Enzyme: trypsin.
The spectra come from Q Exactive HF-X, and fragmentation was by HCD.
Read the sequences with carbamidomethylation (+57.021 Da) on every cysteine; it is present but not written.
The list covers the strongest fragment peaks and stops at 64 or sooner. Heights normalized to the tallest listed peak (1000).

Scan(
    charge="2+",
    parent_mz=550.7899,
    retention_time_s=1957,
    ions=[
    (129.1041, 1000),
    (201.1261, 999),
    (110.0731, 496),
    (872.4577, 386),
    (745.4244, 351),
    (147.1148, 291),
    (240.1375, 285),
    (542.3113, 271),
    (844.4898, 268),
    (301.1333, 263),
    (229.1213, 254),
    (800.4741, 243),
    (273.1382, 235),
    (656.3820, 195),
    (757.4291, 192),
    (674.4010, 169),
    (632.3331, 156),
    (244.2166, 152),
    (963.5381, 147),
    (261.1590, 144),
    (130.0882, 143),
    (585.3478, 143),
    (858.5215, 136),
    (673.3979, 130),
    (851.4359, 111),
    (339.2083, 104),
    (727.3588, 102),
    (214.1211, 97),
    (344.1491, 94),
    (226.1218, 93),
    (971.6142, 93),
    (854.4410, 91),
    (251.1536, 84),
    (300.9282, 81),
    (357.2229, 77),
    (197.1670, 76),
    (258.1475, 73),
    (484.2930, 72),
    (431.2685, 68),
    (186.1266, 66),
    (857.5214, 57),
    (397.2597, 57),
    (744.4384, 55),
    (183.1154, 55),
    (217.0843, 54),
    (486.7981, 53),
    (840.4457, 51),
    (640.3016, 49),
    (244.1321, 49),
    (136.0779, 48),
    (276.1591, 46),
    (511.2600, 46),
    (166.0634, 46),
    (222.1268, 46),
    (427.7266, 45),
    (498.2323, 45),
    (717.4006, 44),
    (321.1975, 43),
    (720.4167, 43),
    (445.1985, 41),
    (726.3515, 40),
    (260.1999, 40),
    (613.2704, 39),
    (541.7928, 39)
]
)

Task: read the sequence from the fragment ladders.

From precursor m/z 550.7899 and charge 2+, the neutral mass comes to 1099.565 Da.

Stepping through the y ions from the C-terminus, beginning from water plus a proton (19.018):
y1 147.1148: +128.0970 = K
y2 260.1999: +113.0851 = L/I
y3 397.2597: +137.0598 = H
y4 484.2930: +87.0333 = S
y5 585.3478: +101.0548 = T
y6 656.3820: +71.0342 = A
y7 757.4291: +101.0471 = T
y8 872.4577: +115.0286 = D
Intact peptide (MH+) less the final y ion: 228.11 = maybe D + L/I, or E + V; order not shown

From a start of one proton (1.007), the b ions read from the N-terminal end:
b2 229.1213: +228.1140 = maybe D + L/I, or E + V; order not shown
b3 344.1491: +115.0278 = D
b4 445.1985: +101.0494 = T

Putting the steps together: [228.1140 Da]DTATSHLK. This is not a full sequence. L = Leu or Ile.

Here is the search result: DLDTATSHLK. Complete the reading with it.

Gap 228.1140 -> DL (228.111)
Whole peptide: calculated 1099.551 Da, measured 1099.565.

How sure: 0.99
Explained peaks: 110.0731 = immonium H, 129.1041 = y1-H2O, 130.0882 = y1-NH3, 147.1148 = y1, 201.1261 = a2, 229.1213 = b2, 260.1999 = y2, 344.1491 = b3, 397.2597 = y3, 427.7266 = y8-H2O++, 445.1985 = b4, 484.2930 = y4, 585.3478 = y5, 656.3820 = y6, 757.4291 = y7, 854.4410 = y8-H2O, 872.4577 = y8
Apparently also in the isolation window: HYGALQGLNK, charge 2, m/z 550.80; its peaks: 261.1590 = y2, 301.1333 = b2, 431.2685 = y4, 727.3588 = b7, 800.4741 = y8, 840.4457 = b8, 963.5381 = y9